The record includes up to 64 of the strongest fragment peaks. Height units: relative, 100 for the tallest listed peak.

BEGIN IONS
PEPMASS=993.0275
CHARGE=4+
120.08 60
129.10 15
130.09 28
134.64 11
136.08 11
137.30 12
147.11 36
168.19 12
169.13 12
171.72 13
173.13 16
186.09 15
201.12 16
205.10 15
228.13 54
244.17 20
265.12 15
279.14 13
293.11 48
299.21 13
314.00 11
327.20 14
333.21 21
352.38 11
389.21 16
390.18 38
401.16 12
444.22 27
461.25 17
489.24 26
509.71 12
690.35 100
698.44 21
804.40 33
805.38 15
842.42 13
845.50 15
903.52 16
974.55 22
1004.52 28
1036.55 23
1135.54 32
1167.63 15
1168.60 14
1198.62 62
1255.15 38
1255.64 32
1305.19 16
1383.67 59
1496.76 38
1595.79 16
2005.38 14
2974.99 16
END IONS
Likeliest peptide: AGVVLNPHTPVQVIEHVFDDLDLVLLMTVNPGFGGQK, probability 90%
PTMs: none; Elemental formula: C181H286N46O52S; Error: -1.5 ppm; Cleavages seen: 10 of 36; Protein match: Ribulose-phosphate 3-epimerase (rpe, O34557); Residues: 110-146; Species: Bacillus subtilis; Residues whose order the peaks leave open: A1-V3, L5-D22, V24-L26, T28-V29, P31-F33, G34-Q36
Peak assignments: 690.35 y7 | 1198.62 b22++ | 120.08 imm. F | 228.13 b3 | 390.18 FGGQ internal | 1255.15 b23++ | 147.11 y1 | 804.40 y8 | 1135.54 y11 | 1004.52 y10 | 130.09 y1-NH3 | 389.21 y4 | 129.10 y1-H2O | 327.20 b4 | 299.21 a4

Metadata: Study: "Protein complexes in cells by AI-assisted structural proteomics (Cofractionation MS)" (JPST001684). Sample species: Bacillus subtilis subsp. subtilis str. 168. Sample details: strain: 168. Protein digestion was performed with trypsin. Instrument: Q Exactive.